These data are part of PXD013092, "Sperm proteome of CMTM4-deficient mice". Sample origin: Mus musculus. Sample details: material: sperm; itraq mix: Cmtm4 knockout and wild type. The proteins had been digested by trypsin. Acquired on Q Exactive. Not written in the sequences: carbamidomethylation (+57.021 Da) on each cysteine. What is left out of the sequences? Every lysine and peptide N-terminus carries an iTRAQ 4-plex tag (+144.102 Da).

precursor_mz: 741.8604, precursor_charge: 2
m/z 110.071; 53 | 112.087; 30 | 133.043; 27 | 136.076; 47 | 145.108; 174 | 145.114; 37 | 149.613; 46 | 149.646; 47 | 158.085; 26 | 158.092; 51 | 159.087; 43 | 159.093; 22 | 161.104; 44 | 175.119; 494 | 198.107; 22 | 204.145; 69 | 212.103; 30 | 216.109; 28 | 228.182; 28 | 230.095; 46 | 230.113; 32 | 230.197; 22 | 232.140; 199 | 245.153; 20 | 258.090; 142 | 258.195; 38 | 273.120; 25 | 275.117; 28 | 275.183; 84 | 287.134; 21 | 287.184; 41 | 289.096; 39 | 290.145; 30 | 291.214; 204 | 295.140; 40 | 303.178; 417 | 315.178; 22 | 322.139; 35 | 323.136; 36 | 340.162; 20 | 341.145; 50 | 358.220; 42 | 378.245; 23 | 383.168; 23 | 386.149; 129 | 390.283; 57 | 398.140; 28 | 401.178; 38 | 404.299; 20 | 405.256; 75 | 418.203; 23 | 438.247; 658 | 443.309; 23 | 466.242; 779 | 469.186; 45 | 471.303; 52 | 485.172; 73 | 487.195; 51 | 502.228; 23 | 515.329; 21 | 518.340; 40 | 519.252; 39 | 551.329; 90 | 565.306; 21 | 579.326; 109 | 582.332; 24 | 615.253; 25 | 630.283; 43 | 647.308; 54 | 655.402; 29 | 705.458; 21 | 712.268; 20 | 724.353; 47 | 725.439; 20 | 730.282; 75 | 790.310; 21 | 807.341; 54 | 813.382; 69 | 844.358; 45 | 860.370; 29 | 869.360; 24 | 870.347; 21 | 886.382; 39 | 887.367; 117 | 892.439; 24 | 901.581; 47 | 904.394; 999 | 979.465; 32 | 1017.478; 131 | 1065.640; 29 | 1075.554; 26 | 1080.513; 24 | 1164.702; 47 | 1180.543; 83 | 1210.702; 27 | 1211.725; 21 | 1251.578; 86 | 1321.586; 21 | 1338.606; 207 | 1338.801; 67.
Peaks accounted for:
y1 +R	175.119
y2 +D	290.145
y3 +Q	418.203
y4 +T	519.252
y5 +Q	647.308
y6 +C	807.341
y7 +P	904.394
y8 +I	1017.478
y9 +Y	1180.543
y10 +A	1251.578
b1 +S	232.140
b2 +A	303.178
b3 +Y	466.242
b4 +I	579.326
y1-NH3	158.092
y2-NH3	273.120
y3-NH3	401.178
y4-NH3	502.228
y5-NH3	630.283
y6-NH3	790.310
y7-H2O	886.382
y7-NH3	887.367
a1	204.145
a2	275.183
a3	438.247
a4	551.329
int. QT-H2O	212.103
int. PC-CO	230.095
int. QT	230.113
int. PC	258.090
int. CQ	289.096
int. PCQ	386.149
int. PCQT	487.195
int. PCQTQ	615.253
int. PCQTQD	730.282
R-NH3 immonium	112.087
C(cam) immonium	133.043
Y immonium	136.076
whole tag	145.108
Suggested sequence: SAYIPCQTQDR, probability 99%
Mods: only the fixed ones | Monoisotopic mass: 1481.7055 Da | Precursor mass error: +0.5 ppm | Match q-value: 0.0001 | Protein's organism: Mus musculus | Precursor neutral mass: 1481.706 Da | Cleavage: one end was not made by the enzyme | Residues whose order the peaks leave open: none